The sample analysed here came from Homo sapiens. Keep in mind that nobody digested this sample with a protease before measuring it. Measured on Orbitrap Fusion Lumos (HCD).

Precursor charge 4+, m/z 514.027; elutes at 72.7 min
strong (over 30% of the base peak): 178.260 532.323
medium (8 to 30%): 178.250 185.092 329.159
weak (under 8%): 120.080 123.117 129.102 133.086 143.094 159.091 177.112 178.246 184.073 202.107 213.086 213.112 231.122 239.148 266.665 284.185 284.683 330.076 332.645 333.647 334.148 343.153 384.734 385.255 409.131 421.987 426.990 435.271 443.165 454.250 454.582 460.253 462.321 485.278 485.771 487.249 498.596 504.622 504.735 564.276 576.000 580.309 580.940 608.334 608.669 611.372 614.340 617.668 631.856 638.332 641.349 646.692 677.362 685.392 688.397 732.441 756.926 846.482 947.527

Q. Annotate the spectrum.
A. [(435.271, "y(3) +LRF"), (532.323, "y(4) +P"), (266.665, "y(4)^2"), (732.441, "y(6) +SL"), (846.482, "y(7) +N"), (947.527, "y(8) +T"), (504.622, "y(12)^3"), (576.000, "y(14)^3 +TL"), (614.340, "y(15)^3 +D"), (646.692, "y(16)^3 +P"), (213.086, "b(2) +DP"), (185.092, "a(2)"), (564.276, "int PDTLH"), (677.362, "int PDTLHI"), (120.080, "imm F"), (159.091, "imm W")]

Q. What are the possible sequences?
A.
#1 DPDTLHIWKTNSLPLRF [high]

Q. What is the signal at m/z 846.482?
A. The ion y(7) gives the peak at m/z 846.482; it corresponds to the last 7 residues (NSLPLRF), charge 1+.

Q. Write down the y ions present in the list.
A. y3, y4, y6, y7, y8, y12, y14, y15 and y16.

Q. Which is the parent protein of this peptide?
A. Plexin-D1 (PLXND1, Q9Y4D7), residues 1755 to 1771.